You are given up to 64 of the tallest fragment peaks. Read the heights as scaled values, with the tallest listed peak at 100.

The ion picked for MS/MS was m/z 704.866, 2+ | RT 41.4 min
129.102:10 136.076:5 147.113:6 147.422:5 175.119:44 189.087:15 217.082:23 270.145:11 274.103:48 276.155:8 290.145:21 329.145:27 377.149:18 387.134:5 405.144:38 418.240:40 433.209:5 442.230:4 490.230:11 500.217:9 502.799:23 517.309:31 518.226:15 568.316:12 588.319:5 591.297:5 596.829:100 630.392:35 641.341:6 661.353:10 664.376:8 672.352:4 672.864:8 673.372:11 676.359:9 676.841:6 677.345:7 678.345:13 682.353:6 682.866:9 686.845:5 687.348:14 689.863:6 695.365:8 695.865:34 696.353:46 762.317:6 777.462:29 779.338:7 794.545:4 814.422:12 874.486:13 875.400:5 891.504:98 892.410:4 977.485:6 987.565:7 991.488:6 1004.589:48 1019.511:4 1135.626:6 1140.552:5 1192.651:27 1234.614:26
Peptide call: SEGMINFLVKDR
Confidence: 99%
Next best: none in contention
Matched intensity: 77%
Cleavages seen: 11 of 11
Neutral mass: 1407.717 Da
Annotation:
y_1	175.119
a_2	189.087
b_2	217.082
b_3	274.103
y_2	290.145
a_4	377.149
b_4-H2O	387.134
b_4	405.144
y_3	418.240
a_5	490.230
b_5-H2O	500.217
y_8^2	502.799
y_4	517.309
b_5	518.226
y_9^2	568.316
y_10-NH3^2	588.319
y_10^2	596.829
y_5	630.392
y_11^2	661.353
parent-H2O^2	695.865
parent-NH3^2	696.353
b_7-NH3	762.317
y_6	777.462
b_7	779.338
b_8-NH3	875.400
y_7	891.504
y_8-NH3	987.565
b_9	991.488
y_8	1004.589
y_9	1135.626
y_10	1192.651
b_11	1234.614

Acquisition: Conditions of this sample: run type: standard. Fragment ions were generated by HCD. Source: synthetic peptides.